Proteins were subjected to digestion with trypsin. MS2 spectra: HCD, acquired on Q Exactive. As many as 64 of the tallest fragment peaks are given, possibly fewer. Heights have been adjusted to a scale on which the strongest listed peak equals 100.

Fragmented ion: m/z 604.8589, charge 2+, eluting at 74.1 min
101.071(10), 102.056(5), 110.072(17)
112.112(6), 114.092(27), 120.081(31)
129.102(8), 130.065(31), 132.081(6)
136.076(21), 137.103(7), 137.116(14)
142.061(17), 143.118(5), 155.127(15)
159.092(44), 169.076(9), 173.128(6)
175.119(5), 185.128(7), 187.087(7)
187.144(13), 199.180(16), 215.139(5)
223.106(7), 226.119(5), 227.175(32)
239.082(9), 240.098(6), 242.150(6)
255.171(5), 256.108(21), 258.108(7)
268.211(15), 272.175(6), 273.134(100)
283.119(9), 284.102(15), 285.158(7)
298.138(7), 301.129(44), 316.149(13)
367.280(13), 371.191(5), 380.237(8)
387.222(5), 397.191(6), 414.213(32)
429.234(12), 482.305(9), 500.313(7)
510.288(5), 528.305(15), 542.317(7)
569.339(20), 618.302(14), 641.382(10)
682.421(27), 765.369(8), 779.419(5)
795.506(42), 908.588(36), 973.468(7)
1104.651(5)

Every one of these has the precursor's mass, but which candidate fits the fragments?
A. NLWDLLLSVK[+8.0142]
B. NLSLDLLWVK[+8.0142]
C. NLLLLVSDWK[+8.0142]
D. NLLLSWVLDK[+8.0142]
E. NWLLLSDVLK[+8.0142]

Choice E (NWLLLSDVLK[+8.0142]). Matched b and y ions by option: 3 for A, 1 for B, 1 for C, 2 for D and 10 for E.

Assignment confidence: 99%
Ion assignments: 137.116 [y1-H2O]; 155.127 [y1]; 159.092 [immonium W]; 199.180 [internal-LL-CO]; 227.175 [internal-LL]; 268.211 [y2]; 273.134 [a2]; 283.119 [b2-H2O]; 284.102 [b2-NH3]; 298.138 [internal-LSD-H2O]; 301.129 [b2]; 316.149 [internal-LSD]; 367.280 [y3]; 414.213 [b3]; 429.234 [internal-LLSD]; 482.305 [y4]; 569.339 [y5]; 682.421 [y6]; 795.506 [y7]; 908.588 [y8]